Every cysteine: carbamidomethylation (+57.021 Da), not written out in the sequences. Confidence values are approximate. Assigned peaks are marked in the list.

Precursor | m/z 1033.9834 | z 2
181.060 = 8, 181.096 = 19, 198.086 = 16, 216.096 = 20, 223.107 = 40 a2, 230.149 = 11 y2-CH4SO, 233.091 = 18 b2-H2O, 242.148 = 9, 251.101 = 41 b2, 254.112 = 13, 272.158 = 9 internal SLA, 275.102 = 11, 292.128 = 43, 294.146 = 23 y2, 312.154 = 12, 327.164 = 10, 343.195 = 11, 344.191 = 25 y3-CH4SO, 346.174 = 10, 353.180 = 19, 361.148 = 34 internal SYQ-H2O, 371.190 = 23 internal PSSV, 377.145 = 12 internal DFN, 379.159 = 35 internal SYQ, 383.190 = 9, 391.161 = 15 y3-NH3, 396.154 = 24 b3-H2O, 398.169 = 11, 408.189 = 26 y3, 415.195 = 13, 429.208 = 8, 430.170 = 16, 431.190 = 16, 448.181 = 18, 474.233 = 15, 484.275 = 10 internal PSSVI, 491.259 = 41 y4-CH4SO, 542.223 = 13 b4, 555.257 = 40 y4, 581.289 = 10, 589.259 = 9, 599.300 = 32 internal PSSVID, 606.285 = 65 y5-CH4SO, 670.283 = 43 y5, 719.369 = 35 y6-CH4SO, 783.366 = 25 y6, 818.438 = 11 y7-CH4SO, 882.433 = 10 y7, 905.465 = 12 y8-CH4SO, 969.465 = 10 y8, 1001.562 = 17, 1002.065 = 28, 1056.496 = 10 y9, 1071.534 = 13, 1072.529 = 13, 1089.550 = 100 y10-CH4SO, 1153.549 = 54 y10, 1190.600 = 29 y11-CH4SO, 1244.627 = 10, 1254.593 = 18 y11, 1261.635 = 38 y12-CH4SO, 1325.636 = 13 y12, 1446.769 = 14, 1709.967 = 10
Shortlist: {"YSYQSLATPSSVIDFNM(ox)K": "very strong, 98%"}
Modified residues: oxidation on M17 | Error: -7.0 ppm | Share of listed intensity explained: 69% | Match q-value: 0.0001 | Observed mass: 2065.952 Da

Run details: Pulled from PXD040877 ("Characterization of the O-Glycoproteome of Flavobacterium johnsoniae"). organism=Flavobacterium johnsoniae UW101. Experimental condition: strain: UW101; material: soluble fraction; extract: SDS-PAGE gel bands, trypsin digest. The protease here was trypsin. Spectra from Orbitrap Fusion Lumos.